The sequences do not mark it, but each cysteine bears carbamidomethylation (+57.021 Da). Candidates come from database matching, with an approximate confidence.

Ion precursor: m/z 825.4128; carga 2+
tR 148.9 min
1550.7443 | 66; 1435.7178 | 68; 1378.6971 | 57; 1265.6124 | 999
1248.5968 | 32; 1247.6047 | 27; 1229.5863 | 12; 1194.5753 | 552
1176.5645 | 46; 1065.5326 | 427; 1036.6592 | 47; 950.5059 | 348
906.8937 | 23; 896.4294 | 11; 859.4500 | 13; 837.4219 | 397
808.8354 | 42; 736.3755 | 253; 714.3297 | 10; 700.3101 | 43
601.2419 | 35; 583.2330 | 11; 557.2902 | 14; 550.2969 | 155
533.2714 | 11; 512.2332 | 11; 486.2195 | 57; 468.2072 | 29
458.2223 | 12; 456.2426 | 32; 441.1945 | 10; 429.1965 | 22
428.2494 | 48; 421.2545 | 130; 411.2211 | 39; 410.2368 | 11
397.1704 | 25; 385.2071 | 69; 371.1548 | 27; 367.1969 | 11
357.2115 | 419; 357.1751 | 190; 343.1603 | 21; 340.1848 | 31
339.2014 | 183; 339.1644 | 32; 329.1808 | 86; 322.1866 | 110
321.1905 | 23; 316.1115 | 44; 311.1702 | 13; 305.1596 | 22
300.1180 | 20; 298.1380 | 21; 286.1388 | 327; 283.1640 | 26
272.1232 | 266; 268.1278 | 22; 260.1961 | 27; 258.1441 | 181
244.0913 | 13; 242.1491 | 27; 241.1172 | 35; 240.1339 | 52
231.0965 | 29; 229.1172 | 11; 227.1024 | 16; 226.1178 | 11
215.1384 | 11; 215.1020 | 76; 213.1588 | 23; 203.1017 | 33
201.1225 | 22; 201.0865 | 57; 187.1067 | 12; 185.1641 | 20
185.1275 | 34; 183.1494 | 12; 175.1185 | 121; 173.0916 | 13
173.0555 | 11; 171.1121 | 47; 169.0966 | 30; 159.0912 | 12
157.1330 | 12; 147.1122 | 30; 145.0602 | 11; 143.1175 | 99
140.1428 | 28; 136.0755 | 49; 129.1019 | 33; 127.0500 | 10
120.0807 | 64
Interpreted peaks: 175.1185 = y1 +R, 322.1866 = y2 +F, 421.2545 = y3 +V, 550.2969 = y4 +E, 736.3755 = y5 +W, 837.4219 = y6 +T, 950.5059 = y7 +L, 1065.5326 = y8 +D, 533.2714 = y8^2+, 1194.5753 = y9 +E, 1265.6124 = y10 +A, 1378.6971 = y11 +I, 1435.7178 = y12 +G, 1550.7443 = y13 +N[Deamidated], 215.1020 = b2 +VN[Deamidated], 272.1232 = b3 +G, 385.2071 = b4 +I, 456.2426 = b5 +A, 700.3101 = b7 +ED, 305.1596 = y2-NH3, 1176.5645 = y9-H2O, 1247.6047 = y10-H2O, 1248.5968 = y10-NH3, 367.1969 = b4-H2O, 896.4294 = b9-H2O, 187.1067 = a2, 357.2115 = a4, 428.2494 = a5, 143.1175 = internal GI-CO, 145.0602 = internal N[Deamidated]G-CO, 157.1330 = internal IA-CO, 171.1121 = internal GI, 173.0555 = internal N[Deamidated]G, 173.0916 = internal AE-CO, 185.1275 = internal IA, 201.0865 = internal AE, 201.1225 = internal DL-CO, 215.1384 = internal LT, 229.1172 = internal DL, 242.1491 = internal GIA, 286.1388 = internal N[Deamidated]GI, 316.1115 = internal AED, 357.1751 = internal N[Deamidated]GIA, 429.1965 = internal IAED, 120.0807 = F immonium, 159.0912 = W immonium
Sequence: VN[Deamidated]GIAEDLTWEVFR (99%)
Molecular formula: C75H112N18O24; Monoisotopic mass: 1648.8097 Da; Precursor error: +0.8 ppm; Explained intensity: 79%; Observed mass: 1648.811 Da; Residues whose order the peaks leave open: none

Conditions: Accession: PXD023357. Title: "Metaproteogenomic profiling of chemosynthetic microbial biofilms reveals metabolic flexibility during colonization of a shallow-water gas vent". Sample details: organism: microbial mat metagenome (Epsilon- and Gammaproteobacteria); material: filamentous microbial biofilm; setting: shallow-water marine gas vent, about 3 m depth; extract: total protein, Laemmli buffer and urea, in-gel trypsin digest; method: label-free nanoLC-MS/MS, C18, Q Exactive HF, data-dependent acquisition. Proteolytic enzyme: trypsin.